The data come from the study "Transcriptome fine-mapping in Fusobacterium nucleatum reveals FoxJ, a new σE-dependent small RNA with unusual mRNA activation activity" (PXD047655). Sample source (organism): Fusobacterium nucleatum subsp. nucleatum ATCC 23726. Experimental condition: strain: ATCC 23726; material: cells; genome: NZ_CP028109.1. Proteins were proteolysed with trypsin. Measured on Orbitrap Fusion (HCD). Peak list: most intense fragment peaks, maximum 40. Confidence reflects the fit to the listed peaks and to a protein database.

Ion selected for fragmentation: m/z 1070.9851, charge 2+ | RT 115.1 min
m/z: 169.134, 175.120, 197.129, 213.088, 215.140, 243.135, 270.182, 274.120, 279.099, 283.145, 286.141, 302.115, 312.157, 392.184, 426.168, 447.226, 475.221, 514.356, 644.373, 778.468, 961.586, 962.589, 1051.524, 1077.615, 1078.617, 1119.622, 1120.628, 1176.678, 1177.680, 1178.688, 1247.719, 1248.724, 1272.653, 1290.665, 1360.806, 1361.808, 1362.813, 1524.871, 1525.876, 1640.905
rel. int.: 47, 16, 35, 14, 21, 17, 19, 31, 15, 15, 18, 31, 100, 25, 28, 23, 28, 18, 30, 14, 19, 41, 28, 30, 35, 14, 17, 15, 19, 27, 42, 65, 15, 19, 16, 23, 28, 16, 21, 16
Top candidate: FEDNAEYGFGMHVGVEALR - 55%; or anything else - 45%
Identified fragments: 175.12 y1+ | 644.37 y6+ | 1272.65 y12+ | 1051.52 y10-NH3+